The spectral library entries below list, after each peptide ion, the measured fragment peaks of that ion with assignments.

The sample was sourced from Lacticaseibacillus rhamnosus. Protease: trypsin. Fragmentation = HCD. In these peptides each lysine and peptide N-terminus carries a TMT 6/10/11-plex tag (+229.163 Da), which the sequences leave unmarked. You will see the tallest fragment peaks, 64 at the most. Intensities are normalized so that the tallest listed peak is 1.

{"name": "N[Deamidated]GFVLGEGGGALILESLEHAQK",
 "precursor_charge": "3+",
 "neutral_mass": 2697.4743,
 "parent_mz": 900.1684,
 "mass": [345.20,575.37,559.79,712.43,595.31,504.34,1189.61,761.44,1302.69,1041.59,841.47,356.72,1283.72,648.36,1170.63,376.28,531.28,110.07,651.85,521.30,230.17,947.50,642.36,708.39,502.77,474.26,1271.19,818.46,1396.80,954.56,1415.77,767.59,1118.57,698.90,1177.65,1063.06,894.16,549.29,248.18,409.74,823.47,429.17,421.24,586.31,477.78,585.82,1988.06,250.64,1162.61,228.88,620.36,755.44,227.18,550.78,969.52,876.49,1528.85,1987.09,471.22,358.14,301.12,191.90,199.18,1509.87],
 "height": [1.00,0.93,0.87,0.86,0.76,0.66,0.66,0.59,0.59,0.56,0.56,0.55,0.53,0.52,0.47,0.43,0.37,0.35,0.32,0.31,0.31,0.31,0.28,0.27,0.25,0.24,0.23,0.22,0.21,0.21,0.20,0.17,0.16,0.15,0.15,0.14,0.12,0.12,0.12,0.11,0.10,0.10,0.10,0.09,0.09,0.09,0.09,0.09,0.08,0.08,0.08,0.08,0.08,0.08,0.07,0.07,0.07,0.07,0.07,0.07,0.07,0.07,0.07,0.07],
 "ion": ["b1","y3","","y4","","y2","b11","b5","b12","y7","y5","y4++","y9","b4","y8","y1","b3-H2O","imm H","","y7++","tag ion","b7","y9++","","","","","b6","y10","y6","b13","","b10","y10++","y21++","","precursor-H2O+++","b3","","","y5-H2O","","y5++","","y6++","y8++","","","","","a4","y11++","internal LI","","y17++","y15++","b14","","","","internal GEGG","","internal LI-CO","y11"]}
Assignment confidence: very high